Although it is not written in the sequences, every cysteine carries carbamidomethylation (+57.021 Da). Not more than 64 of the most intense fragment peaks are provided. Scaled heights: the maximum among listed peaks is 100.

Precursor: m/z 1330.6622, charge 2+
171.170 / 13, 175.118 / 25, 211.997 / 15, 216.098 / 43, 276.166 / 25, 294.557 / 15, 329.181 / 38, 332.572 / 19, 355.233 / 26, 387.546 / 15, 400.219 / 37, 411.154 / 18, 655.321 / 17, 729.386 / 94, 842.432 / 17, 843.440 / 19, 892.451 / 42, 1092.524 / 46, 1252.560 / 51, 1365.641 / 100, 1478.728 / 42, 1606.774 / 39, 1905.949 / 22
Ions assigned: 175.118 = y1 | 729.386 = y6 | 892.451 = y7 | 1092.524 = y9 | 1252.560 = y10 | 1365.641 = y11 | 1478.728 = y12 | 1606.774 = y13 | 216.098 = b2 | 329.181 = b3 | 400.219 = b4 | 355.233 = internal LQI
Candidate: TNIAVQENALQILCGE(me)YPNTIER (confidence 90%)
Molecular formula: C114H186N32O39S | Calculated mass: 2659.3276 Da | Error: -6.7 ppm | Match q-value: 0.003 | Protein match: RND efflux system, outer membrane lipoprotein, NodT family (Fjoh_3226, A5FEY6) | Location: 242-264 | Observed mass: 2659.310 Da | Residues the ladder does not order: T1-N2, V5-L10, G15-E16, P18-E22

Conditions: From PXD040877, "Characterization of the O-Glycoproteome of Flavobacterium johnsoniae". The sample derives from Flavobacterium johnsoniae UW101. Protease for the digest: trypsin. Mass spectrometer: Orbitrap Fusion Lumos.